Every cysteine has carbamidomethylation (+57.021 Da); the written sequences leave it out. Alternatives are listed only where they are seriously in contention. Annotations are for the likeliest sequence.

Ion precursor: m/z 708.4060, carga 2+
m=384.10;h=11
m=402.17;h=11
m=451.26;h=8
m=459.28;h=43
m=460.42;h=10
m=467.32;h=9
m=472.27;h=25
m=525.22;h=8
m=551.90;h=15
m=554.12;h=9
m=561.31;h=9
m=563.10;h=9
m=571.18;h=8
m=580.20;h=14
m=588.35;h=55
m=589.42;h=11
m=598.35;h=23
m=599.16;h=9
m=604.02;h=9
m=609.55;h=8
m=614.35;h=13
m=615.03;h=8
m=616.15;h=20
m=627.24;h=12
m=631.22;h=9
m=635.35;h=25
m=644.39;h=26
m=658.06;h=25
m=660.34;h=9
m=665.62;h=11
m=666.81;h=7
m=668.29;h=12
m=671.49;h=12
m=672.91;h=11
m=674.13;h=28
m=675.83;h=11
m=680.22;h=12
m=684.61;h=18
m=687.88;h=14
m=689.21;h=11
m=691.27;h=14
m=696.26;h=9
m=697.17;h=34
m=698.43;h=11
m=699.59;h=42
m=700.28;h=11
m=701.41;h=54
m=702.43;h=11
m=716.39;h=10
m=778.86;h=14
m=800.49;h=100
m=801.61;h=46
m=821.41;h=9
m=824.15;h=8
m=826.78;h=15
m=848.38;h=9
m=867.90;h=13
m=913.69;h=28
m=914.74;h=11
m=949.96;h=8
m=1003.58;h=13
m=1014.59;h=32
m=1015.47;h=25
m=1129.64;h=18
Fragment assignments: 459.28 [y4], 588.35 [y5 +E], 701.41 [y6 +I], 800.49 [y7 +V], 913.69 [y8 +I], 1014.59 [y9 +T], 1129.64 [y10 +D], 644.39 [y12 2+ +GT], 402.17 [b5], 384.10 [b5-H2O], 598.35 [b7-H2O], 699.59 [prec-H2O 2+], 460.42 [y4 isotope], 589.42 [y5 isotope], 599.16 [b7-H2O isotope], 702.43 [y6 isotope], 801.61 [y7 isotope], 914.74 [y8 isotope], 1015.47 [y9 isotope]
Matches:
- GAGTDTIVIEGVKR, 99%
PTMs: none
Formula: C60H106N18O21
Theoretical neutral mass: 1414.7780 Da
Precursor mass error: +13.7 ppm
Cleavages seen: 8 of 13
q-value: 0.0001

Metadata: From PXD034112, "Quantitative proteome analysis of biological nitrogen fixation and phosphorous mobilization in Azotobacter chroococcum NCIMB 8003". Recorded for this sample: organism: Azotobacter chroococcum; strain: NCIMB 8003; material: cells. Digestion enzyme: trypsin. Mass spectrometer Orbitrap Fusion, fragmentation CID. Fragment tolerance: 0.5 m/z.